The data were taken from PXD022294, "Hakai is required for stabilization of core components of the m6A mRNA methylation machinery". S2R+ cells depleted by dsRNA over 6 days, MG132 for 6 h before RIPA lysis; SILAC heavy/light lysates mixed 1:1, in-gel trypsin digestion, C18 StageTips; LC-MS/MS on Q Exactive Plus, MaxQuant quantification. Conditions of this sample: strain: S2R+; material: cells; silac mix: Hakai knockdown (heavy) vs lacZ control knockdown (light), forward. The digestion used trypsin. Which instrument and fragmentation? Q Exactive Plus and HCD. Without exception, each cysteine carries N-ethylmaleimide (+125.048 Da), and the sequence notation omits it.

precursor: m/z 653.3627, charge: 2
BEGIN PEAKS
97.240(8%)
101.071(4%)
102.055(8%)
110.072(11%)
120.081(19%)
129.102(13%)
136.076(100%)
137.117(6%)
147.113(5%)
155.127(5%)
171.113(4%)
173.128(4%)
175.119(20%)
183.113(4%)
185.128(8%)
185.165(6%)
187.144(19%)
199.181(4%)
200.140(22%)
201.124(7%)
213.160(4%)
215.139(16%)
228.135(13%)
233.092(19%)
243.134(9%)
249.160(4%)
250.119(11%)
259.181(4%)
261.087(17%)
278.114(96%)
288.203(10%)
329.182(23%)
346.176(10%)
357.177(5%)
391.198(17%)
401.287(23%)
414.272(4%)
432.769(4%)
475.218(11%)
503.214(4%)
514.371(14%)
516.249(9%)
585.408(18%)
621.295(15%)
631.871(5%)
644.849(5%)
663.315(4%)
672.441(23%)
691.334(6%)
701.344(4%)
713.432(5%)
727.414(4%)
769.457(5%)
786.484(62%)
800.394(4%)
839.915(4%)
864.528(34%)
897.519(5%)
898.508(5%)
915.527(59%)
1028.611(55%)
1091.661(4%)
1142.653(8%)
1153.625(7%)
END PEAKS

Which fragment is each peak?
mz,ion
102.055,E immonium
136.076,Y immonium
175.119,y1
185.128,int(AI)
200.140,int(NL-CO)
215.139,int(LE-CO)
228.135,int(NL)
243.134,int(LE)
250.119,a2
261.087,b2-NH3
278.114,b2
288.203,y2
357.177,int(NLE)
391.198,b3
401.287,y3
503.214,b4-NH3
514.371,y4
585.408,y5
644.849,p-NH3++
672.441,y6
769.457,y7-NH3
786.484,y7
897.519,y8-H2O
898.508,y8-NH3
915.527,y8
1028.611,y9
1142.653,y10

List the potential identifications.
YNLENSAILLR (prob. 99%)

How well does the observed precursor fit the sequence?
The calculated m/z equals 653.3617; accordingly, the error equals +1.5 ppm.

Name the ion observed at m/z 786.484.
The identity of the m/z 786.484 peak is y7: the last 7 residues (NSAILLR), charge 1+.